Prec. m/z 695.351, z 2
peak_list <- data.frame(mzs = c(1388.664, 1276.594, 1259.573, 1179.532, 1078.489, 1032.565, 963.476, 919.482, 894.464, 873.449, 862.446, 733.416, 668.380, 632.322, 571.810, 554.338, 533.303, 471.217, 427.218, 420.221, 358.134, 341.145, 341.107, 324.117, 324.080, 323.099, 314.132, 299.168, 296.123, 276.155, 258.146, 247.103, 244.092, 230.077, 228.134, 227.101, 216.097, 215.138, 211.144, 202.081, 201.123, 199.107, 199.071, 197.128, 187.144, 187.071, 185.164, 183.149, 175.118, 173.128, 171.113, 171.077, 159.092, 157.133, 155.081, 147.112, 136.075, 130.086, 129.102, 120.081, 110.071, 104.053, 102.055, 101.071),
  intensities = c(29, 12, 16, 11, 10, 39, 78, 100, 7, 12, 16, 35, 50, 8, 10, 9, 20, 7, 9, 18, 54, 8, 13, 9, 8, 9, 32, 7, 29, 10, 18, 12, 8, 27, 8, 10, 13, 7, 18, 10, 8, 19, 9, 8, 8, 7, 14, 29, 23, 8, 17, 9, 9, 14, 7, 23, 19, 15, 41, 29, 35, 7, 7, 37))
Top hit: LPTDPSFNIEEK
Estimated confidence: 0.99
Explained intensity: 33%
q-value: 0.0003
Stretches of unproven order: P5-F7, N8-E10
Assignments: 963.476 y8+, 129.102 y1-H2O+, 314.132 internal PTD, 120.081 imm(F), 296.123 internal PTD-H2O, 183.149 a2+, 147.112 y1+, 258.146 y2-H2O+, 211.144 b2+, 1259.573 y11-NH3+, 130.086 y1-NH3+, 1276.594 y11+, 1179.532 y10+, 1078.489 y9+, 276.155 y2+, 427.218 b4+, 632.322 y5+, 102.055 imm(E)

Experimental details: The proteins had been digested by trypsin. Instrument for these spectra: Q Exactive. Charge deconvolution was applied to those fragments whose charge was readable.